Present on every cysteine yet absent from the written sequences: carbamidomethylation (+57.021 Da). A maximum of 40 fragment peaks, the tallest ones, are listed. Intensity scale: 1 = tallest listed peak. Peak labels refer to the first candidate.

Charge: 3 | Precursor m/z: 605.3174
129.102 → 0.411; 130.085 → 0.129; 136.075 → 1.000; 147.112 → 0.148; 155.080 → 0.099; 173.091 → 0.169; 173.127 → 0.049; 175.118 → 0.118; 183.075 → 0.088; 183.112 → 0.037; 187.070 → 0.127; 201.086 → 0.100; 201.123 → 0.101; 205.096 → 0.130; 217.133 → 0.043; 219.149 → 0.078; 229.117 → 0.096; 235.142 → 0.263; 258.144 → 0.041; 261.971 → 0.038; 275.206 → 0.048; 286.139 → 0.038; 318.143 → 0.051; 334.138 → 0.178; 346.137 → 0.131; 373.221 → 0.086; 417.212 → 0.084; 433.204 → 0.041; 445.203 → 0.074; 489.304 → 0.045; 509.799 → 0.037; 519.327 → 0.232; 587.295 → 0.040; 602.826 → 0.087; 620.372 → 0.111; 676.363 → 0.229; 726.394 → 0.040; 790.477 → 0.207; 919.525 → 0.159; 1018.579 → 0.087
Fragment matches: 136.08 is imm(Y), 129.10 is y1-H2O, 519.33 is y4, 676.36 is y12²⁺, 790.48 is y7, 334.14 is int(FGE), 173.09 is a2, 919.53 is y8, 147.11 is y1, 346.14 is b3-H2O, 205.10 is int(FG), 130.09 is y1-NH3, 187.07 is int(GE), 620.37 is y5, 201.12 is int(EV-CO), 201.09 is b2, 229.12 is int(EV), 183.08 is b2-H2O, 602.83 is y11²⁺, 1018.58 is y9, 373.22 is int(PFK), 445.20 is b4-H2O, 275.21 is y2, 433.20 is int(VFGE), 286.14 is int(GEV), 509.80 is y9²⁺
Proposed peptides:
- EAYVFGEVEGLTPFKK (99%)
Modifications: none; Chemical formula: C86H128N18O25; Explained intensity: 81%; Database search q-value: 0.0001; Protein: Luciferin 4-monooxygenase (TRIADDRAFT_20283, B3RK46); Protein positions: 144-159; Precursor neutral mass: 1812.930 Da; Residues whose order the peaks leave open: E1-A2, Y3-V4, G6-E7, G10-L11, P13-F14

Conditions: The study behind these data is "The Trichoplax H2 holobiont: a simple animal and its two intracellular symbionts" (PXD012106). The sample analysed here came from Trichoplax sp. H2. Experimental condition: material: whole animals. The sample was digested using trypsin. Acquisition details: instrument Q Exactive, fragmentation HCD.